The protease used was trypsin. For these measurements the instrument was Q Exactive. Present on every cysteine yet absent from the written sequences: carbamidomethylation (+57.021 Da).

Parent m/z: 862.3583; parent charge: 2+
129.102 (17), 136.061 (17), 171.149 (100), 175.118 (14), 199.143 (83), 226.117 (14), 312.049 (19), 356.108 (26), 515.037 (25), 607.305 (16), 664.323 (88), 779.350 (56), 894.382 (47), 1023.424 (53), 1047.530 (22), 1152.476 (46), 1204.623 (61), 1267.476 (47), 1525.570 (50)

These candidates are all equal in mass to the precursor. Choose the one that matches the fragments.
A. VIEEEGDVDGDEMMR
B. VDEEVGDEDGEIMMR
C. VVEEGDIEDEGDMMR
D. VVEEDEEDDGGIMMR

D fits best. In terms of matched b and y ions, the counts are 1 for A, 2 for B, 4 for C and 10 for D.

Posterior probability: 0.99
Peak labels: y1 175.12; y5 607.31; y6 664.32; y7 779.35; y8 894.38; y9 1023.42; y10 1152.48; y11 1267.48; y13 1525.57; b2 199.14; a2 171.15